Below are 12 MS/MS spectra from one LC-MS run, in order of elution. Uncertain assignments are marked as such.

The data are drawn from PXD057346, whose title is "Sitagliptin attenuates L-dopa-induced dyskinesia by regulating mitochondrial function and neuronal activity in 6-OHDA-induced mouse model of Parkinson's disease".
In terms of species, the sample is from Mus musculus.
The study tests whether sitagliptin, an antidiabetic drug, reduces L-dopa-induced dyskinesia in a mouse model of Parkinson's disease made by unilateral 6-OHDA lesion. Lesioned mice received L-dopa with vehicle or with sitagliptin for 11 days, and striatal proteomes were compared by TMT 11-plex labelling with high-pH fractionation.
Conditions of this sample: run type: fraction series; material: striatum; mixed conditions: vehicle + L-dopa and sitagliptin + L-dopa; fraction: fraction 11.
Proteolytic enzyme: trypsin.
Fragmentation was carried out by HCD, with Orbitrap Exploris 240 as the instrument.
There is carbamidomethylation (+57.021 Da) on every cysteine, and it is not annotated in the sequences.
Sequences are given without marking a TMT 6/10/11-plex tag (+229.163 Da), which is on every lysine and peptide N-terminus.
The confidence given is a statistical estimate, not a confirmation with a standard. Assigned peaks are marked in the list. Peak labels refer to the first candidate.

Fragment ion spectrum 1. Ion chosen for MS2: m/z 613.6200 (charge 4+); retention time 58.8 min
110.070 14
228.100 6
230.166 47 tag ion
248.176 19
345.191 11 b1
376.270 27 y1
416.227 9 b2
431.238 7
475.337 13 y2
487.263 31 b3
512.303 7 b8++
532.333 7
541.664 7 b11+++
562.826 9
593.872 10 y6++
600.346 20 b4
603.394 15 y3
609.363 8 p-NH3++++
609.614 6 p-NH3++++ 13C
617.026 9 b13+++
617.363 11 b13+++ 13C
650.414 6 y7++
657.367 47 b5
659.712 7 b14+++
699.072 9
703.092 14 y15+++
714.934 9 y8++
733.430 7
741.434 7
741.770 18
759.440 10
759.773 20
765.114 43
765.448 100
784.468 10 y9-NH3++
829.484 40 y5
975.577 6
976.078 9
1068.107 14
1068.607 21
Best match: DAALGPIRELKPEQVK
Certainty: secure
Not ruled out: none found
PTMs: only the fixed ones | Molecular formula: C102[13C]12H194N25[15N]3O30 | Error: -13.1 ppm | Protein: Spastin (Spast, Q9QYY8) | Protein's organism: Mus musculus | Residues whose order the peaks leave open: P6-R8, P12-E13

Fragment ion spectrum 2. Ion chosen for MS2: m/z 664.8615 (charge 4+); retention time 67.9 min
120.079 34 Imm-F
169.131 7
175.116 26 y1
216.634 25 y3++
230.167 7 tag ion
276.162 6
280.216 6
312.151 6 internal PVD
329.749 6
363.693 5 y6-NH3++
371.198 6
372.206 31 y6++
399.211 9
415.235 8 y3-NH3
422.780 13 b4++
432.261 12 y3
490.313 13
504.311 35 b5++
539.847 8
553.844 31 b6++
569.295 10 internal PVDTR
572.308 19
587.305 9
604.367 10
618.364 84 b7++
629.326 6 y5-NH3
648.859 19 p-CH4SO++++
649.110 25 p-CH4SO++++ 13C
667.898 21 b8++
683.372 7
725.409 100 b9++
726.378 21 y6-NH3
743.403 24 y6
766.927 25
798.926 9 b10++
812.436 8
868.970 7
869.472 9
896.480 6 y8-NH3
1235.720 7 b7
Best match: KVGTYVEVDM[Oxidation]FGLPVDTRR
Certainty: secure
Not ruled out: none found
PTMs: oxidation on M10 | Molecular formula: C113[13C]8H196N28[15N]2O34S | Error: -10.9 ppm | Residues whose order the peaks leave open: K1-T4, F11-L13, P14-D16, T17-R18

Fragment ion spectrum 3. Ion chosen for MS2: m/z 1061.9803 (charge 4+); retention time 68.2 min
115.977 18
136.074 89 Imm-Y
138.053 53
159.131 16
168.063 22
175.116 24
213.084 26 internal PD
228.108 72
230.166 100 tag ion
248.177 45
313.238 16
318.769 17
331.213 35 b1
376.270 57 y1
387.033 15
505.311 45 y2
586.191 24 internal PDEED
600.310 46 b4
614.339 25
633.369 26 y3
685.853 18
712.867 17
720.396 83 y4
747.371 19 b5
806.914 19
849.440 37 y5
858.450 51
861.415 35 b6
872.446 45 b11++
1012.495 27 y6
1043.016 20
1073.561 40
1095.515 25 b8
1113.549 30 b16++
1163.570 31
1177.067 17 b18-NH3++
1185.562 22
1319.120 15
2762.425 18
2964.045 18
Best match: TPGDFNYAYQKPENAAGSPDEEDYDYESQEK
Certainty: probable
Not ruled out: none found
PTMs: only the fixed ones | Molecular formula: C178[13C]12H273N40[15N]3O67 | Error: -15.8 ppm | Protein: Microtubule-associated protein 1B (Map1b, P14873) | Protein's organism: Mus musculus | Residues whose order the peaks leave open: P2-D4, Y7-A8, Y9-K11, P12-A16, G17-D25

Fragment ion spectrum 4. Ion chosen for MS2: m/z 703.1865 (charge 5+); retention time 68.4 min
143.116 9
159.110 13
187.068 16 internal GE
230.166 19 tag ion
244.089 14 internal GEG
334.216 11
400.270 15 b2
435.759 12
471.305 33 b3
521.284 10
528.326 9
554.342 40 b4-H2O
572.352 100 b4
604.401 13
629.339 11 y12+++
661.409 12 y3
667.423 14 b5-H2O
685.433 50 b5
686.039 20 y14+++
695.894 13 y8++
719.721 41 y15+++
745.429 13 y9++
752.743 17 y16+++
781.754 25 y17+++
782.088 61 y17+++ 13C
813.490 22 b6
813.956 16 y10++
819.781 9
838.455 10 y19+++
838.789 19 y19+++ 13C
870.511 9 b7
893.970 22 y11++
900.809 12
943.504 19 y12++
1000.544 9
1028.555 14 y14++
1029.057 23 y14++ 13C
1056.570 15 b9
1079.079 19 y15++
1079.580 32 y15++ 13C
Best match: AVATLQGEGLSVTGIVCHVGKAEDREK
Certainty: secure
Not ruled out: none found
PTMs: only the fixed ones | Molecular formula: C143[13C]12H262N39[15N]3O47S | Error: -13.5 ppm | Protein: Dehydrogenase/reductase SDR family member 4 (Dhrs4, Q99LB2) | Protein's organism: Mus musculus | Residues whose order the peaks leave open: A1-V2, G14-I15, G20-D24, R25-K27

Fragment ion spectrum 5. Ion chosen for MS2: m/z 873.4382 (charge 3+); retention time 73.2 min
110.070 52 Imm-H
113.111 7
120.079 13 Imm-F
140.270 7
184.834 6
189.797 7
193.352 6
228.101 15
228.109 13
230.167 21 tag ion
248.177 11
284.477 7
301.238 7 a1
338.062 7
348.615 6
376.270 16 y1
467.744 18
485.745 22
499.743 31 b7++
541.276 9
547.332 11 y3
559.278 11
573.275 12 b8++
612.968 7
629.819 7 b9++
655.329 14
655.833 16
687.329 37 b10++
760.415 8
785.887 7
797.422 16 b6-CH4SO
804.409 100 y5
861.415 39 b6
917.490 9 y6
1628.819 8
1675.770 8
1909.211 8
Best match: VM[Oxidation]AEANHFIDLSQIPCNGK
Certainty: probable
Not ruled out: none found
PTMs: oxidation on M2 | Molecular formula: C108[13C]8H186N28[15N]2O34S2 | Error: -18.0 ppm | Protein: UDP-N-acetylglucosamine--peptide N-acetylglucosaminyltransferase 110 kDa subunit (Ogt, Q8CGY8) | Protein's organism: Mus musculus | Residues whose order the peaks leave open: V1-N6, L11-Q13, P15-C16, N17-G18

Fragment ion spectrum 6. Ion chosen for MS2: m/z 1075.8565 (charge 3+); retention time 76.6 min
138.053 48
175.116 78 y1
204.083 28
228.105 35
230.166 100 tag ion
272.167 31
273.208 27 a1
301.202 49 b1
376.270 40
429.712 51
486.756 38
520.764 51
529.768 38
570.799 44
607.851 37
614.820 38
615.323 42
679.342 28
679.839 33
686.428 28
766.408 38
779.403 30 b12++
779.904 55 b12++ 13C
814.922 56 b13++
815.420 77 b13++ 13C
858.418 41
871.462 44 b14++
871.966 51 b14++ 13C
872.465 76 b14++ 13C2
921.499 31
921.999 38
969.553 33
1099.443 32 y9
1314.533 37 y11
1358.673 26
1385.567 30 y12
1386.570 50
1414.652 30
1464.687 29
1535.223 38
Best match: AVVSQRLTESPCALVASQYGWSGNMER
Certainty: probable
Not ruled out: none found
PTMs: only the fixed ones | Molecular formula: C135[13C]4H222N39[15N]O44S2 | Error: -13.4 ppm | Protein: Endoplasmin (Hsp90b1, P08113) | Protein's organism: Mus musculus | Residues whose order the peaks leave open: V2-C12, S17-Q18, Y19-E26

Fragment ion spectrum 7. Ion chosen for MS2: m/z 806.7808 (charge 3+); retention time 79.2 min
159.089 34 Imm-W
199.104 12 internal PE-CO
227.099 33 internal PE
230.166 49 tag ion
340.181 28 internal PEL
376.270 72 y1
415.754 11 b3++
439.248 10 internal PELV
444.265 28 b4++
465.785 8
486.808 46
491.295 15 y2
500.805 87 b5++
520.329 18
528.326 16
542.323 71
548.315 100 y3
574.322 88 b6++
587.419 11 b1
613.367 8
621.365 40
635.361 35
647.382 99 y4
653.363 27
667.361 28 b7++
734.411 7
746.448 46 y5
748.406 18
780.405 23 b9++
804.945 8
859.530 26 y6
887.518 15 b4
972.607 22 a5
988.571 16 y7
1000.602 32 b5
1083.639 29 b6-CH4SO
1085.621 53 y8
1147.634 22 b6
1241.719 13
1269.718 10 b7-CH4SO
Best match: KNEGLM[Oxidation]WPELVVGDK
Certainty: secure
Not ruled out: none found
PTMs: oxidation on M6 | Molecular formula: C101[13C]12H183N22[15N]3O30S | Error: -16.2 ppm | Protein: NudC domain-containing protein 1 (Nudcd1, Q6PIP5) | Protein's organism: Mus musculus | Residues whose order the peaks leave open: N2-E3

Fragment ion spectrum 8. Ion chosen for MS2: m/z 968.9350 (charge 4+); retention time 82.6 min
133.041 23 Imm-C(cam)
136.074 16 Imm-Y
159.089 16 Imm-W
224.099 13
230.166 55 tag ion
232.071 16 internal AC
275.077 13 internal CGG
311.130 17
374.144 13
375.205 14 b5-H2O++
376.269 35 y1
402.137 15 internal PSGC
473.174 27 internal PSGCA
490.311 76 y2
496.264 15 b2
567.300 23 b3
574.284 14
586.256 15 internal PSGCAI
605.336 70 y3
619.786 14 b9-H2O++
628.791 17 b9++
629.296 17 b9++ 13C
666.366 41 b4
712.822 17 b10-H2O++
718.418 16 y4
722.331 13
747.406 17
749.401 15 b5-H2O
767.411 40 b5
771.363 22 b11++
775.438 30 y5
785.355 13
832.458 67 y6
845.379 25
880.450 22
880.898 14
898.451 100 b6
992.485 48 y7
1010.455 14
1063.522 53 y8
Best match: EHAVTMPCTWVM[Oxidation]ACAYAPSGCAIACGGLDNK
Certainty: secure
Not ruled out: none found
PTMs: oxidation on M12 | Molecular formula: C158[13C]8H260N42[15N]2O50S6 | Error: -14.9 ppm | Protein: Guanine nucleotide-binding protein subunit beta-5 (Gnb5, P62881) | Protein's organism: Mus musculus | Residues whose order the peaks leave open: E1-H2, P7-T9, W10-V11, M12-I23

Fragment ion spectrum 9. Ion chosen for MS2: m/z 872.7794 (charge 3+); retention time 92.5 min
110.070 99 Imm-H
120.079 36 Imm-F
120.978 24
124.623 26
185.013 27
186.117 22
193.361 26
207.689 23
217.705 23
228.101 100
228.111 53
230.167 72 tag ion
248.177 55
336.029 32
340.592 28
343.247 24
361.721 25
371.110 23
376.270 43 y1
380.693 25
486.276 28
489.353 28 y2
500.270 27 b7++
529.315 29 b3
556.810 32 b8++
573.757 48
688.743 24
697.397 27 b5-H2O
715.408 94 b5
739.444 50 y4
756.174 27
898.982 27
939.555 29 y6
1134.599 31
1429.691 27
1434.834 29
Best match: GELVSHFLTSDM[Oxidation]DSLSYLK
Certainty: probable
Not ruled out: none found
PTMs: oxidation on M12 | Molecular formula: C111[13C]8H188N24[15N]2O37S | Error: -15.1 ppm | Protein: Transport and Golgi organization 2 homolog (Tango2, P54797) | Protein's organism: Mus musculus | Residues whose order the peaks leave open: G1-L3, V4-S5, H6-F7, T9-D13, S14-L15, S16-Y17

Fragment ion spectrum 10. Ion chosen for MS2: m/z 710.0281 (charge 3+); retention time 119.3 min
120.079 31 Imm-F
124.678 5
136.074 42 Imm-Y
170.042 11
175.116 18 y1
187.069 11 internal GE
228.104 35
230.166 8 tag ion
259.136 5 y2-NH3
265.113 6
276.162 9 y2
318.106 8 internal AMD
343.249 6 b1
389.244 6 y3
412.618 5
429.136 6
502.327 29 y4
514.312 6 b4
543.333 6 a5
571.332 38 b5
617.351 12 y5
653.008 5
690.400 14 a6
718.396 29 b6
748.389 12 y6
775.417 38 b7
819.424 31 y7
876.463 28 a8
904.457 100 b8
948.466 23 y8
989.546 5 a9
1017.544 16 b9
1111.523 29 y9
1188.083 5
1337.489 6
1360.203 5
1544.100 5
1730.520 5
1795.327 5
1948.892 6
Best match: IGGGGFGEIYEAMDLLTR
Certainty: secure
Not ruled out: none found
PTMs: only the fixed ones | Molecular formula: C92[13C]4H151N22[15N]O29S | Error: -11.7 ppm | Protein: Tau-tubulin kinase 1 (Ttbk1, Q6PCN3) | Protein's organism: Mus musculus | Residues whose order the peaks leave open: none

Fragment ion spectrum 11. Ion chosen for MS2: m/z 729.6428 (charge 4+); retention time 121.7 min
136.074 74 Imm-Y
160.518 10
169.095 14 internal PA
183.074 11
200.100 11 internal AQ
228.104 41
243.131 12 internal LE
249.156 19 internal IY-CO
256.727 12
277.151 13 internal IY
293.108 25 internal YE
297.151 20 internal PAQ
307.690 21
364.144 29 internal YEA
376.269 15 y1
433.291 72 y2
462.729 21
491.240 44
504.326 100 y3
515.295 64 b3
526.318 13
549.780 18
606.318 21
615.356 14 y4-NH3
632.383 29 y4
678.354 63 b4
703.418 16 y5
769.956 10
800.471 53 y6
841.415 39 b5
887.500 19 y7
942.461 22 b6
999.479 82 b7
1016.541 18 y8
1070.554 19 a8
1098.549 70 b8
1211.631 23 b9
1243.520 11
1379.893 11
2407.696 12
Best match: GLDYYTGVIYEAVLLESPAQAGK
Certainty: secure
Not ruled out: none found
PTMs: only the fixed ones | Molecular formula: C129[13C]8H213N27[15N]2O40 | Error: -10.7 ppm | Protein: Histidine--tRNA ligase, mitochondrial (Hars2, Q99KK9) | Protein's organism: Mus musculus | Residues whose order the peaks leave open: G1-D3, Y10-L15

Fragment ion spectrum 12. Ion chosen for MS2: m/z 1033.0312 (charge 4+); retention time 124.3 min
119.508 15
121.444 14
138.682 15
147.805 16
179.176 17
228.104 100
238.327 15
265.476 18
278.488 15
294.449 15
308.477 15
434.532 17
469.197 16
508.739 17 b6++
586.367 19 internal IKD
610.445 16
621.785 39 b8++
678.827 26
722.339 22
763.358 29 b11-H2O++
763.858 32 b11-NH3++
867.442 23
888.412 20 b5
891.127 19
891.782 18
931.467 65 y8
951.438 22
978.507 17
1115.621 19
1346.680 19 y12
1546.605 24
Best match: ERDEEQPELSTVEELIKDAIVSTQPAMMVNLR
Certainty: uncertain
Not ruled out: none found